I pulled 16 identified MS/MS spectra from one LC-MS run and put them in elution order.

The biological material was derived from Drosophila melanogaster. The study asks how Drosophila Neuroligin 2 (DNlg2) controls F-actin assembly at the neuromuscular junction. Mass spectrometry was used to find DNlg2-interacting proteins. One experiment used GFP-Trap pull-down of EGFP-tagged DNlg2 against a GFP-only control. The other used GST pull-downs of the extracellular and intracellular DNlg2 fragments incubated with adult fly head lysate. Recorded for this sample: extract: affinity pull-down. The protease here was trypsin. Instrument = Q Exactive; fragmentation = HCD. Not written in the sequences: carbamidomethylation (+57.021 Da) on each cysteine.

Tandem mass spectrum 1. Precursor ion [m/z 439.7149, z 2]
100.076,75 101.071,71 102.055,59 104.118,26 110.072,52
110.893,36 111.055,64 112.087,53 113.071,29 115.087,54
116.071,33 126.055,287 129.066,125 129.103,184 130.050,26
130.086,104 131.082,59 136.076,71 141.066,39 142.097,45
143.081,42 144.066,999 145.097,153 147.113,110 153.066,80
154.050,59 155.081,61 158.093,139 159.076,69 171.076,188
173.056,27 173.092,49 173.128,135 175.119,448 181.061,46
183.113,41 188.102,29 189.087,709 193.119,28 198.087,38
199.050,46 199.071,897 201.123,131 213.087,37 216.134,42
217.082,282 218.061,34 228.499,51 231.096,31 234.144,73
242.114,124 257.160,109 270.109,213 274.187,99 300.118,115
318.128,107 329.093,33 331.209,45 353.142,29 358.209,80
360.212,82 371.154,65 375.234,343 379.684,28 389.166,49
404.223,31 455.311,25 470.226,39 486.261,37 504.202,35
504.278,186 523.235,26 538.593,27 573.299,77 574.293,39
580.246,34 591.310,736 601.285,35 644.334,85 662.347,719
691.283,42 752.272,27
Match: DTASETVR (firm)
PTMs: none
Molecular formula: C34H59N11O16
Mass error: +1.3 ppm
Cleavages seen: 6 of 7
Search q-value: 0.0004
Protein: Ryanodine receptor (RyR, Q24498)
Species: Drosophila melanogaster
Fragment ions: 102.06 = Imm-E, 112.09 = Imm-R-NH3, 131.08 = int(AS-CO), 141.07 = int(AS-H2O), 145.10 = int(TA-CO), 155.08 = int(TA-H2O), 158.09 = y1-NH3, 159.08 = int(AS), 173.09 = int(TA), 173.13 = int(TV-CO), 175.12 = y1, 183.11 = int(TV-H2O), 189.09 = a2, 199.07 = b2-H2O, 201.12 = int(TV), 213.09 = int(ET-H2O), 217.08 = b2, 231.10 = int(ET), 257.16 = y2-NH3, 270.11 = b3-H2O, 274.19 = y2, 300.12 = int(SET-H2O), 318.13 = int(SET), 358.21 = y3-NH3, 375.23 = y3, 389.17 = int(TASE), 504.28 = y4, 573.30 = y5-H2O, 591.31 = y5, 644.33 = y6-H2O, 662.35 = y6

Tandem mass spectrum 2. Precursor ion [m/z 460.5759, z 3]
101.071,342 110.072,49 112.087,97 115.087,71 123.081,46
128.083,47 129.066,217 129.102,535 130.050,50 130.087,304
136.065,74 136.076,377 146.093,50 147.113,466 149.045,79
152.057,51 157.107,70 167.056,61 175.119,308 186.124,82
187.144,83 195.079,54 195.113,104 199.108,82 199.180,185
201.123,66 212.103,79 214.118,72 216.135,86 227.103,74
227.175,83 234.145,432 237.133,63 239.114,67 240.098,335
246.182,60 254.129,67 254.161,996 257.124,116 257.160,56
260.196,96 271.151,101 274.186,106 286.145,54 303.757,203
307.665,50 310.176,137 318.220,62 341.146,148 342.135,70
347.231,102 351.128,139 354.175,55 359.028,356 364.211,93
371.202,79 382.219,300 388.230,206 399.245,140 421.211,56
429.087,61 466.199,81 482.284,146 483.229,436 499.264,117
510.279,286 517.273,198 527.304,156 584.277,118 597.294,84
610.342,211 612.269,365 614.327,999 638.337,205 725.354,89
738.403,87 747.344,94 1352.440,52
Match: RPQQQQPENVR (firm)
PTMs: none
Molecular formula: C56H94N22O19
Mass error: -0.5 ppm
Cleavages seen: 9 of 10
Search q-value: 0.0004
Protein: Beta-heavy-spectrin (kst, Q23980)
Species: Drosophila melanogaster
Fragment ions: 101.07 = Imm-Q, 112.09 = Imm-R-NH3, 157.11 = y1-H2O, 175.12 = y1, 237.13 = b2-NH3, 254.16 = b2, 257.16 = y2-NH3, 274.19 = y2, 307.67 = y5(2+), 341.15 = int(PEN), 354.18 = int(PQQ), 364.21 = b3-H2O, 371.20 = y3-NH3, 382.22 = b3, 388.23 = y3, 482.28 = a4, 499.26 = y4-H2O, 510.28 = b4, 517.27 = y4, 597.29 = y5-NH3, 610.34 = a5, 614.33 = y5, 638.34 = b5, 725.35 = y6-NH3

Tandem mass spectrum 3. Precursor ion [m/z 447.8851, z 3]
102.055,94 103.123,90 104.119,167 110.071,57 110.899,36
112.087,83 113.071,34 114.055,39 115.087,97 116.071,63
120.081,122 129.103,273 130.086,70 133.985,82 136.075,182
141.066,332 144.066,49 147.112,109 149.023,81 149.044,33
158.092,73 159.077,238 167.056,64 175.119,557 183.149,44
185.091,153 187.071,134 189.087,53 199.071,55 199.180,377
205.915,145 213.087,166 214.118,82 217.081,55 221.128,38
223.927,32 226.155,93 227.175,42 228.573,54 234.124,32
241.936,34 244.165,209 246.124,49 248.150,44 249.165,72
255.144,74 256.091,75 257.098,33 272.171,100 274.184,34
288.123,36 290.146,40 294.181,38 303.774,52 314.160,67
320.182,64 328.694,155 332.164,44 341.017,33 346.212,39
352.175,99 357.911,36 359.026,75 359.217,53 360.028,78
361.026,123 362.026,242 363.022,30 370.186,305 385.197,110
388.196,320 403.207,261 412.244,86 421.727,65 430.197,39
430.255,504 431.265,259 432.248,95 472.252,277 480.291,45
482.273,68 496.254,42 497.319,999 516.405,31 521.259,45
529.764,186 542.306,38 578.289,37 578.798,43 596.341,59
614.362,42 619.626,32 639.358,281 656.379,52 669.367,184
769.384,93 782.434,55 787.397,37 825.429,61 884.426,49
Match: ADPDTGEPIRDR (firm)
PTMs: none
Molecular formula: C54H88N18O22
Mass error: +1.1 ppm
Cleavages seen: 7 of 11
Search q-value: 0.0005
Protein: long-chain-fatty-acid--CoA ligase (Fatp1, E1JHE4)
Species: Drosophila melanogaster
Fragment ions: 102.06 = Imm-E, 112.09 = Imm-R-NH3, 158.09 = y1-NH3, 159.08 = a2, 175.12 = y1, 187.07 = b2, 290.15 = y2, 320.18 = y5-NH3(2+), 328.69 = y5(2+), 421.73 = y7(2+), 472.25 = y8(2+), 482.27 = int(PIRD), 529.76 = y9(2+), 542.31 = y4-NH3, 578.29 = y10(2+), 639.36 = y5-NH3, 656.38 = y5, 825.43 = y7-NH3

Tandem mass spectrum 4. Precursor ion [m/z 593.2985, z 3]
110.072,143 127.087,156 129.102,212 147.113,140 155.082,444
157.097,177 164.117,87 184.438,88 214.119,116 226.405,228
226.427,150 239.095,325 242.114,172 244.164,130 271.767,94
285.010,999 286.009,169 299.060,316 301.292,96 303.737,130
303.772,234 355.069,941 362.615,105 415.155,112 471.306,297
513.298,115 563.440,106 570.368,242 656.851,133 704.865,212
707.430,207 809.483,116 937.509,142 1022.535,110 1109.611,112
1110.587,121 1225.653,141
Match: AGPGSPSDATETHVARPK (good)
PTMs: none
Molecular formula: C74H120N24O27
Mass error: -1.0 ppm
Cleavages seen: 8 of 17
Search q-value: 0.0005
Protein: Bent, isoform F (bt, D1YSG0)
Species: Drosophila melanogaster
Fragment ions: 110.07 = Imm-H, 129.10 = y1-H2O, 147.11 = y1, 242.11 = int(PGS), 244.16 = y2, 471.31 = y4, 570.37 = y5, 704.87 = y13(2+), 707.43 = y6, 937.51 = y8, 1109.61 = y10

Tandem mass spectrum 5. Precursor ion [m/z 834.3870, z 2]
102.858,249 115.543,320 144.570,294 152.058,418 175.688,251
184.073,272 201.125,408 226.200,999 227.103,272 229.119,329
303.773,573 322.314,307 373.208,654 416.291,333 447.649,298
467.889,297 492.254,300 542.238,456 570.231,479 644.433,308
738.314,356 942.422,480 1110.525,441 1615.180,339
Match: VENNTPAPGDYHPEK (good)
PTMs: none
Molecular formula: C72H106N20O26
Mass error: +0.4 ppm
Cleavages seen: 4 of 14
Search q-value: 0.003
Fragment ions: 201.13 = a2, 229.12 = b2, 373.21 = y3, 492.25 = y4-H2O, 570.23 = int(PGDYH), 942.42 = y8, 1110.53 = y10

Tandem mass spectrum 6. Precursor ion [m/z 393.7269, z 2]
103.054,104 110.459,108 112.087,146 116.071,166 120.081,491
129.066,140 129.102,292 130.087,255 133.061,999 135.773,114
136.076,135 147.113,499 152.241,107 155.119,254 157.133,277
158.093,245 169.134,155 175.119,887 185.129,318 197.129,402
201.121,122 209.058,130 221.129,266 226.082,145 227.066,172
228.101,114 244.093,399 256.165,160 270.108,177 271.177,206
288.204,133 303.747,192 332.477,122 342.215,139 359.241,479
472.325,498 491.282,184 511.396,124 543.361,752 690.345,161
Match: DQAIALR (good) or DQALAIR (speculative)
These differ only by I and L, which have the same mass.
PTMs: none
Molecular formula: C33H59N11O11
Mass error: -0.4 ppm
Cleavages seen: 5 of 6
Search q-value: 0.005
Fragment ions, taking the likeliest candidate: 112.09 = Imm-R-NH3, 158.09 = y1-NH3, 175.12 = y1, 226.08 = b2-H2O, 227.07 = b2-NH3, 244.09 = b2, 256.17 = int(AIA), 271.18 = y2-NH3, 288.20 = y2, 342.22 = y3-NH3, 359.24 = y3, 472.33 = y4, 543.36 = y5

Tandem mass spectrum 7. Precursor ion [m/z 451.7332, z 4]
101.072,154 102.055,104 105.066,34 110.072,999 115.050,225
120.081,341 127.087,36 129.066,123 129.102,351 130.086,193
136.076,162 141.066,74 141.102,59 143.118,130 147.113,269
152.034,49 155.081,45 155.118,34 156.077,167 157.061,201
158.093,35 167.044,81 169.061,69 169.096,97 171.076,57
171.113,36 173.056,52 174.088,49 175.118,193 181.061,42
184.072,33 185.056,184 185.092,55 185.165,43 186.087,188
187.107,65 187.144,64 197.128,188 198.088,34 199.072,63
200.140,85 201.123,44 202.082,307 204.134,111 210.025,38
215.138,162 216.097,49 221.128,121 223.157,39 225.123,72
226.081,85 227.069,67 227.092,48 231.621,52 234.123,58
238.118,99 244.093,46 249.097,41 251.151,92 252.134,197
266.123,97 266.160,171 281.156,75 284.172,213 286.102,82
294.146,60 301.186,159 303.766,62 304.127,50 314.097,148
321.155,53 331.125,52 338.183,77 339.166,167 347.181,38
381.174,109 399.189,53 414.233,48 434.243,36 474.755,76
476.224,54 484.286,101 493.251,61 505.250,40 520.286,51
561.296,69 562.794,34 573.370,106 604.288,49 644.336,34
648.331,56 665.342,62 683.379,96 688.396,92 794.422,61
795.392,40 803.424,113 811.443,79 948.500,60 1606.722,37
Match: SNELGQNLHQAQSLHK (firm)
PTMs: none
Molecular formula: C75H122N26O26
Mass error: +0.7 ppm
Cleavages seen: 8 of 15
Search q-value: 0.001
Protein: Karst, isoform E (kst, A8JNJ6)
Species: Drosophila melanogaster
Fragment ions: 101.07 = Imm-Q, 102.06 = Imm-E, 110.07 = Imm-H, 129.10 = y1-H2O, 130.09 = y1-NH3, 147.11 = y1, 174.09 = a2, 184.07 = b2-H2O, 185.06 = b2-NH3, 202.08 = b2, 266.16 = y2-H2O, 284.17 = y2, 314.10 = b3-NH3, 331.13 = b3, 338.18 = int(SLH), 474.76 = y8(2+), 484.29 = y4, 493.25 = int(QNLH), 683.38 = y6, 794.42 = y7-NH3, 811.44 = y7, 948.50 = y8

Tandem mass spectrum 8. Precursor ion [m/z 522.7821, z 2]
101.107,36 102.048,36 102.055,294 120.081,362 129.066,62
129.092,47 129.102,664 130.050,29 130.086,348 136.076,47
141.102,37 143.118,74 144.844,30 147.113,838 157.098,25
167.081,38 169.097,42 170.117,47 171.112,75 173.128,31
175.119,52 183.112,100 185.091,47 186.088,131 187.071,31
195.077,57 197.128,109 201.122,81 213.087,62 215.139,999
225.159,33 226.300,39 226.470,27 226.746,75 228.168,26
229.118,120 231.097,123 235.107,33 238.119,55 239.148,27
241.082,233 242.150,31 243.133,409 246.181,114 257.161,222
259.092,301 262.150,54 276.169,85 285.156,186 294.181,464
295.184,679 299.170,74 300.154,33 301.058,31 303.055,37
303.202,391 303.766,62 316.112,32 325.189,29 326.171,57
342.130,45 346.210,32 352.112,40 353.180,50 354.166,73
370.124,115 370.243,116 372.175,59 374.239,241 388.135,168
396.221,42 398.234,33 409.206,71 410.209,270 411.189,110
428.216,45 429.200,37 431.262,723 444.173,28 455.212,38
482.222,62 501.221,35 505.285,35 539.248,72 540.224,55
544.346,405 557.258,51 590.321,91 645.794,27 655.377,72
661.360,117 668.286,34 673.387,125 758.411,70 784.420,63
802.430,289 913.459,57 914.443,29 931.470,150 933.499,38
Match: IEEEIGAGVK (firm)
PTMs: none
Molecular formula: C45H77N11O17
Mass error: -0.2 ppm
Cleavages seen: 9 of 9
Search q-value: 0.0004
Protein: Enolase (Eno, P15007)
Species: Drosophila melanogaster
Fragment ions: 101.11 = Imm-K, 102.06 = Imm-E, 129.07 = int(GA), 129.10 = y1-H2O, 130.09 = y1-NH3, 143.12 = int(IG-CO), 147.11 = y1, 157.10 = int(GV), 171.11 = int(IG), 186.09 = int(GAG), 215.14 = a2, 228.17 = y2-H2O, 231.10 = int(EE-CO), 241.08 = int(EE-H2O), 242.15 = int(IGA), 243.13 = b2, 246.18 = y2, 259.09 = int(EE), 285.16 = int(GAGV), 299.17 = int(IGAG), 300.15 = int(EIG), 303.20 = y3, 354.17 = b3-H2O, 370.12 = int(EEE-H2O), 372.18 = b3, 374.24 = y4, 388.14 = int(EEE), 429.20 = int(EEIG), 431.26 = y5, 501.22 = b4, 544.35 = y6, 655.38 = y7-H2O, 673.39 = y7, 784.42 = y8-H2O, 802.43 = y8, 913.46 = y9-H2O, 914.44 = y9-NH3, 931.47 = y9

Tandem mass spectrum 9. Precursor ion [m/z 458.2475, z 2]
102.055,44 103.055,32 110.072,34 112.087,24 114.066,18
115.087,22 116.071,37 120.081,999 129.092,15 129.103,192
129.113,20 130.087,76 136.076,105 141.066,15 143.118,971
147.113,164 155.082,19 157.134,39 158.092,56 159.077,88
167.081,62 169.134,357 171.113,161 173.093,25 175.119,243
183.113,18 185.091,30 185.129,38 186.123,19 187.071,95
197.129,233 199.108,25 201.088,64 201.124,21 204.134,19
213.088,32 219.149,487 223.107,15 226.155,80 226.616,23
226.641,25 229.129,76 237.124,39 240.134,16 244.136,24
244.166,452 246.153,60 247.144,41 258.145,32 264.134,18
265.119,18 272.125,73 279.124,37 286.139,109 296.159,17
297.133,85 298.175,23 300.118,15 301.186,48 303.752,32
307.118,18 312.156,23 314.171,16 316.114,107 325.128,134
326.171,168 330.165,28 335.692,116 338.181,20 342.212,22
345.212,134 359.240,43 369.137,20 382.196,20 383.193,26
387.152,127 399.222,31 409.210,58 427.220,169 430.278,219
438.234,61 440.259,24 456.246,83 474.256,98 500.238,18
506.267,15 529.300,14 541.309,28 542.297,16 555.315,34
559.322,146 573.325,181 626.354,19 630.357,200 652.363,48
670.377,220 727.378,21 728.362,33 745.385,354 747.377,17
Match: GIDAEAIAR (firm)
PTMs: none
Molecular formula: C38H66N12O14
Mass error: -1.9 ppm
Cleavages seen: 7 of 8
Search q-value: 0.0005
Fragment ions: 102.06 = Imm-E, 112.09 = Imm-R-NH3, 129.11 = Imm-R, 143.12 = a2, 158.09 = y1-NH3, 171.11 = b2, 175.12 = y1, 229.13 = y2-NH3, 246.15 = y2, 258.15 = a3, 272.13 = int(AEA), 286.14 = b3, 296.16 = int(EAI-H2O), 314.17 = int(EAI), 316.11 = int(DAE), 342.21 = y3-NH3, 359.24 = y3, 387.15 = int(DAEA), 430.28 = y4, 541.31 = y5-H2O, 542.30 = y5-NH3, 559.32 = y5, 630.36 = y6, 727.38 = y7-H2O, 728.36 = y7-NH3, 745.39 = y7

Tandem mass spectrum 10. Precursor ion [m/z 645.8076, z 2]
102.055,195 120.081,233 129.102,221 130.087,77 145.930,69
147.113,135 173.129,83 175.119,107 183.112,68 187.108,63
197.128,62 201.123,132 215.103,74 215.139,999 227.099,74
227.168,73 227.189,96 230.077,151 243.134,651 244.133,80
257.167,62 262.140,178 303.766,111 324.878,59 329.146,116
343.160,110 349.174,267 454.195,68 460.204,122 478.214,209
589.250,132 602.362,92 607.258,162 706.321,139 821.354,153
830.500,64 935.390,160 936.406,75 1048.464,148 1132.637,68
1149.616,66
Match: LEINDVEESDK (firm)
PTMs: none
Molecular formula: C53H87N13O24
Mass error: +1.5 ppm
Cleavages seen: 9 of 10
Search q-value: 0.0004
Fragment ions: 102.06 = Imm-E, 129.10 = y1-H2O, 130.09 = y1-NH3, 147.11 = y1, 187.11 = int(DV-CO), 215.10 = int(DV), 215.14 = a2, 230.08 = int(ND), 243.13 = b2, 244.13 = y2-H2O, 262.14 = y2, 329.15 = int(NDV), 343.16 = int(IND), 349.17 = y3, 460.20 = y4-H2O, 478.21 = y4, 589.25 = y5-H2O, 607.26 = y5, 706.32 = y6, 821.35 = y7, 935.39 = y8

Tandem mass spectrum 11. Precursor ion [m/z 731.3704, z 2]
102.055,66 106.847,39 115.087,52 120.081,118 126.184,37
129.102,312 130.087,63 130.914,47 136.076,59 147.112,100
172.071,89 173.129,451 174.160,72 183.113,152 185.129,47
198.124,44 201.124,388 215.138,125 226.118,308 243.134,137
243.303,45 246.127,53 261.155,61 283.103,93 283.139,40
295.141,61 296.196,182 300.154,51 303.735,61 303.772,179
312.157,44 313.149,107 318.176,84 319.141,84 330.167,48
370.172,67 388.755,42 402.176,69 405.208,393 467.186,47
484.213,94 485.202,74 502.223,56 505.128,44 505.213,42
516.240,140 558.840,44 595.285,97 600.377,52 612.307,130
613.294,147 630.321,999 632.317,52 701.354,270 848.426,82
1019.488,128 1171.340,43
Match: LSLEGNFAPQSGNK (firm)
PTMs: none
Molecular formula: C63H100N18O22
Mass error: +0.2 ppm
Cleavages seen: 9 of 13
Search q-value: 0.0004
Protein: Voltage-dependent anion-selective channel (porin, Q94920)
Species: Drosophila melanogaster
Fragment ions: 102.06 = Imm-E, 120.08 = Imm-F, 129.10 = y1-H2O, 130.09 = y1-NH3, 147.11 = y1, 172.07 = int(GN), 173.13 = a2, 183.11 = b2-H2O, 198.12 = int(PQ-CO), 201.12 = b2, 215.14 = int(LE-CO), 226.12 = int(PQ), 243.13 = int(LE), 261.16 = y2, 295.14 = int(PQS-H2O), 296.20 = b3-H2O, 300.15 = int(LEG), 312.16 = int(SLE-H2O), 313.15 = int(PQS), 318.18 = y3, 319.14 = int(GNF), 330.17 = int(SLE), 370.17 = int(PQSG), 405.21 = y4, 484.21 = int(PQSGN), 516.24 = y5-NH3, 612.31 = y6-H2O, 613.29 = y6-NH3, 630.32 = y6, 701.35 = y7, 848.43 = y8, 1019.49 = y10

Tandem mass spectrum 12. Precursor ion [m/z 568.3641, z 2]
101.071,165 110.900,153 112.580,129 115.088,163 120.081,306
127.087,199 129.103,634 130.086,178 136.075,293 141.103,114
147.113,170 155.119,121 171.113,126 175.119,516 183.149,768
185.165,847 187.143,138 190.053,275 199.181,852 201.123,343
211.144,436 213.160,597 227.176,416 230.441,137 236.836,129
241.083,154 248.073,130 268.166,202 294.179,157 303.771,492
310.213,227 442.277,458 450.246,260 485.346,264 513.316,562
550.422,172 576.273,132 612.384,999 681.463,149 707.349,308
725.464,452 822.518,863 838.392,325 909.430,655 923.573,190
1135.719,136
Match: LVTPIVAPAVR (firm)
PTMs: none
Molecular formula: C53H94N14O13
Mass error: +1.0 ppm
Cleavages seen: 7 of 10
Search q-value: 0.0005
Protein: Retinin (retinin, Q9VV36)
Species: Drosophila melanogaster
Fragment ions: 175.12 = y1, 185.17 = a2, 213.16 = b2, 268.17 = int(VAP), 310.21 = int(PIV), 442.28 = y4, 513.32 = y5, 612.38 = y6, 725.46 = y7, 822.52 = y8, 923.57 = y9, 1135.72 = p
Further peaks fit a co-eluting peptide: LLAMQEQFR (2+, m/z 568.30): 227.18 = b2, 450.25 = y3, 707.35 = y5, 838.39 = y6, 909.43 = y7

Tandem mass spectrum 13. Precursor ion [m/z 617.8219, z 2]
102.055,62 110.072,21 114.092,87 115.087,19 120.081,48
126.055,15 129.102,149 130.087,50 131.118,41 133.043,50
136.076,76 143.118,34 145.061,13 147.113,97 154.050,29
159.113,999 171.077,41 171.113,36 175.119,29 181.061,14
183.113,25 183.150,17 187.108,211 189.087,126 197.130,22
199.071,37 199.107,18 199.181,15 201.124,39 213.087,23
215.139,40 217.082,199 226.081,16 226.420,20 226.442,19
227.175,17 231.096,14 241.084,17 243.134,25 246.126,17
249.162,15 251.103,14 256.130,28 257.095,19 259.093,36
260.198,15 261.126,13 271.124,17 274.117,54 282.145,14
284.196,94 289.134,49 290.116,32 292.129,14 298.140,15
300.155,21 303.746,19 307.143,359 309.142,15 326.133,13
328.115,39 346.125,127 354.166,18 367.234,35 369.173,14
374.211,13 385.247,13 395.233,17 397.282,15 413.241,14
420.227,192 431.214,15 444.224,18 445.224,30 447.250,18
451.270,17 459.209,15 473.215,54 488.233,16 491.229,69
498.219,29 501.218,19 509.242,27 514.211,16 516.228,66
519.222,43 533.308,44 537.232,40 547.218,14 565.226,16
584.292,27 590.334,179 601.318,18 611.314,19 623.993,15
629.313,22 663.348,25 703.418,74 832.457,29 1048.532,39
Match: SVSEEIGILCK (firm)
PTMs: only the fixed ones
Molecular formula: C52H91N13O19S
Mass error: +1.4 ppm
Cleavages seen: 8 of 10
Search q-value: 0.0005
Fragment ions: 102.06 = Imm-E, 129.10 = y1-H2O, 130.09 = y1-NH3, 133.04 = Imm-C(cam), 143.12 = int(IG-CO), 147.11 = y1, 159.11 = a2, 171.11 = int(IG), 187.11 = b2, 189.09 = int(SE-CO), 199.07 = int(SE-H2O), 199.18 = int(IL-CO), 215.14 = int(EI-CO), 217.08 = int(SE), 227.18 = int(IL), 231.10 = int(EE-CO), 241.08 = int(EE-H2O), 243.13 = int(EI), 256.13 = b3-H2O, 259.09 = int(EE), 282.15 = int(EIG-H2O), 284.20 = int(IGI), 289.13 = y2-H2O, 290.12 = y2-NH3, 300.16 = int(EIG), 307.14 = y2, 328.12 = int(SEE-H2O), 346.13 = int(SEE), 397.28 = int(IGIL), 413.24 = int(EIGI), 420.23 = y3, 459.21 = int(SEEI), 514.21 = b5-H2O, 533.31 = y4, 590.33 = y5, 703.42 = y6, 832.46 = y7, 1048.53 = y9

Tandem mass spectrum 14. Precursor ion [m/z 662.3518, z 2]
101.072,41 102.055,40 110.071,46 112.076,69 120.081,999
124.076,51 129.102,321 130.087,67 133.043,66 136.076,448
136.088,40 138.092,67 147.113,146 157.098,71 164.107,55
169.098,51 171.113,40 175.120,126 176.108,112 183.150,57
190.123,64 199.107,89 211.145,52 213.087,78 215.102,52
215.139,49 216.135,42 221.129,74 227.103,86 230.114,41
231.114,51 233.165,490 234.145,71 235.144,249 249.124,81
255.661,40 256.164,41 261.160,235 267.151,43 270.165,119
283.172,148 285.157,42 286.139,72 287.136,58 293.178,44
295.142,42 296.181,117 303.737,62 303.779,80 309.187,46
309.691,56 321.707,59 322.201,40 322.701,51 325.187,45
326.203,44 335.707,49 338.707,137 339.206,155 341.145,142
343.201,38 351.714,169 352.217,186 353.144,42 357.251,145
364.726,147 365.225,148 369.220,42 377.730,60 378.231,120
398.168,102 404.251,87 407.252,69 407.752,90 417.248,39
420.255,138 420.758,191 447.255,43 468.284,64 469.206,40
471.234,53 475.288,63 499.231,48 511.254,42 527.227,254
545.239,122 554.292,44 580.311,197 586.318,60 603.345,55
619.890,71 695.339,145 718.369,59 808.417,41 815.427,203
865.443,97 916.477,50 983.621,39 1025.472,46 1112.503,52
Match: LFFTPDQAGLSK (firm)
PTMs: none
Molecular formula: C62H94N14O18
Mass error: +1.5 ppm
Cleavages seen: 9 of 11
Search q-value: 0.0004
Protein: Ubiquitin-like modifier-activating enzyme 5 (Uba5, Q9VYY3)
Species: Drosophila melanogaster
Fragment ions: 101.07 = Imm-Q, 120.08 = Imm-F, 129.10 = y1-H2O, 130.09 = y1-NH3, 147.11 = y1, 216.14 = y2-H2O, 233.17 = a2, 234.15 = y2, 261.16 = b2, 341.15 = int(PDQ), 404.25 = y4, 469.21 = int(PDQAG), 475.29 = y5, 586.32 = y6-NH3, 603.35 = y6, 718.37 = y7, 815.43 = y8, 916.48 = y9

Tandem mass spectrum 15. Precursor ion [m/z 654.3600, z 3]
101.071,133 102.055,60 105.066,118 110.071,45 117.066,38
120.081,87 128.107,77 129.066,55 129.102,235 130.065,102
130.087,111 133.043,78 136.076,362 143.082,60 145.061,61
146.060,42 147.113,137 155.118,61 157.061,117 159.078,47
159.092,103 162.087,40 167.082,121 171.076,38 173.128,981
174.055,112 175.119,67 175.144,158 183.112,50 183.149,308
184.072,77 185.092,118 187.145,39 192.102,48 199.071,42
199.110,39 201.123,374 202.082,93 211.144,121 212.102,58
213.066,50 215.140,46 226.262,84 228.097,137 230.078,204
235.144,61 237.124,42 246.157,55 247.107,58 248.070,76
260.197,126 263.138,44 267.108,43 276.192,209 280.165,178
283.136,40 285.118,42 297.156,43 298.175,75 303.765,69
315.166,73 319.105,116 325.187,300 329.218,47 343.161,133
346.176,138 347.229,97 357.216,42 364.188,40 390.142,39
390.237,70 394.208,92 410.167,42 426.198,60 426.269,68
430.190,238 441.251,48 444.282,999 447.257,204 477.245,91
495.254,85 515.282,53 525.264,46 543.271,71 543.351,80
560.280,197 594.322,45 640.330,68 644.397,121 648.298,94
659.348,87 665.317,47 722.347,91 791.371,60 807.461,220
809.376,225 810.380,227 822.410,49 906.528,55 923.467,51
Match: TVNDIPINSTVYTVPSLK (firm)
PTMs: none
Molecular formula: C88H145N21O29
Mass error: +3.3 ppm
Cleavages seen: 12 of 17
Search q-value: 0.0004
Protein: Bent, isoform F (bt, D1YSG0)
Species: Drosophila melanogaster
Fragment ions: 129.10 = y1-H2O, 130.09 = y1-NH3, 136.08 = Imm-Y, 147.11 = y1, 173.13 = a2, 183.11 = b2-H2O, 201.12 = b2, 260.20 = y2, 280.17 = int(TVP-H2O), 297.16 = b3-H2O, 298.18 = int(TVP), 315.17 = b3, 325.19 = int(PIN), 329.22 = y3-H2O, 343.16 = int(NDI), 346.18 = int(TVY-H2O), 347.23 = y3, 364.19 = int(TVY), 426.27 = y4-H2O, 430.19 = b4, 444.28 = y4, 525.26 = b5-H2O, 543.35 = y5, 640.33 = b6, 644.40 = y6, 807.46 = y7, 906.53 = y8

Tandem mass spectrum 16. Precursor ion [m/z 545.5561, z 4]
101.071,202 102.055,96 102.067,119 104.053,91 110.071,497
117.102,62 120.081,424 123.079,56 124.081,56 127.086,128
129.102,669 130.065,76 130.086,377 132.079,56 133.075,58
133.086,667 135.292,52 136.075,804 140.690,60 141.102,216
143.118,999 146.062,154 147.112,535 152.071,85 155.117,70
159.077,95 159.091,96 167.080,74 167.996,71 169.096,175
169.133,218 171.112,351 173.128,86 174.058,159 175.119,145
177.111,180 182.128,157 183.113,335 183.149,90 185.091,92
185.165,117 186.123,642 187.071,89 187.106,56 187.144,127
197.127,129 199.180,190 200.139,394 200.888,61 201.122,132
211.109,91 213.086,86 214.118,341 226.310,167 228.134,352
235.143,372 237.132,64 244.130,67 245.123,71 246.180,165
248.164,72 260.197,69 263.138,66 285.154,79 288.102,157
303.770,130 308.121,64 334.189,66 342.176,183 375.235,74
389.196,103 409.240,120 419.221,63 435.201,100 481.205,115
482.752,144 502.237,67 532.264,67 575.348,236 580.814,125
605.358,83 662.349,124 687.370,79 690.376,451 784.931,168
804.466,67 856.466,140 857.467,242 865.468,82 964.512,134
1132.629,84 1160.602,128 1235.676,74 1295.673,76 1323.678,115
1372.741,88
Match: AVNVQVPVHVDRPYPVYVK (firm)
PTMs: none
Molecular formula: C102H159N27O26
Mass error: +0.2 ppm
Cleavages seen: 9 of 18
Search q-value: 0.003
Protein: HL02234p (Vajk3, Q9V3Z9)
Species: Drosophila melanogaster
Fragment ions: 101.07 = Imm-Q, 110.07 = Imm-H, 129.10 = y1-H2O, 130.09 = y1-NH3, 136.08 = Imm-Y, 143.12 = a2, 147.11 = y1, 171.11 = b2, 246.18 = y2, 285.15 = b3, 342.18 = int(NVQ), 409.24 = y3, 605.36 = y5, 784.93 = y13(2+), 1235.68 = y10, 1372.74 = y11